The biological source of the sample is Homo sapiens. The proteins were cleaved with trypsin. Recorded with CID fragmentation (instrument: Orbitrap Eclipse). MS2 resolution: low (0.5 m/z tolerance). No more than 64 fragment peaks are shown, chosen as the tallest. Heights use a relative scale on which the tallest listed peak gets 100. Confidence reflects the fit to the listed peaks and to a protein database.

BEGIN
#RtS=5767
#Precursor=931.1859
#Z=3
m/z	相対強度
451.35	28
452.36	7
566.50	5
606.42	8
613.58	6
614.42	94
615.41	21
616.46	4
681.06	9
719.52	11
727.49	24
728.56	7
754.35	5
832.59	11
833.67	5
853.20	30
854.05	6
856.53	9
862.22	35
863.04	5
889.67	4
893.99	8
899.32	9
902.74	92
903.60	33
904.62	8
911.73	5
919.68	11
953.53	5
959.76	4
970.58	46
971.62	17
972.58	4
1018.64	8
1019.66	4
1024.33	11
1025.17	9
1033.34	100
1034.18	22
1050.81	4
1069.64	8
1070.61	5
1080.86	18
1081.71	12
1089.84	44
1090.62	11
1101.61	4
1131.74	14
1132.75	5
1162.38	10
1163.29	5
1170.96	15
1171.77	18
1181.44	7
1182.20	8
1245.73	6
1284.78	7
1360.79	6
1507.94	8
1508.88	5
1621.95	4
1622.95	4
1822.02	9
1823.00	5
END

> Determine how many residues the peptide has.
Residues: 19.

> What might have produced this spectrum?
1. [+304.2071]-TTVLLADINDFNTVNEIYK[+304.2071] - high, 99%

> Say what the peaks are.
451.35 y1, 452.36 y1 isotope, 606.42 b3, 614.42 y2, 615.41 y2 isotope, 681.06 b10^2+, 719.52 b4, 727.49 y3, 728.56 y3 isotope, 832.59 b5, 833.67 b5 isotope, 853.20 b13-H2O^2+, 856.53 y4, 862.22 b13^2+, 902.74 b14-H2O^2+, 911.73 b14^2+, 953.53 y5-NH3, 959.76 b15-H2O^2+, 970.58 y5, 971.62 y5 isotope, 1018.64 b7, 1019.66 b7 isotope, 1024.33 b16-H2O^2+, 1033.34 b16^2+, 1069.64 y6, 1070.61 y6 isotope, 1080.86 b17-H2O^2+, 1089.84 b17^2+, 1131.74 b8, 1132.75 b8 isotope, 1162.38 b18-H2O^2+, 1170.96 b18^2+, 1245.73 b9, 1284.78 y8, 1360.79 b10, 1507.94 b11, 1508.88 b11 isotope, 1621.95 b12, 1622.95 b12 isotope, 1822.02 b14, 1823.00 b14 isotope

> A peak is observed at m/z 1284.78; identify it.
The identity of the m/z 1284.78 peak is y8: the last 8 residues (NTVNEIYK), charge 1+.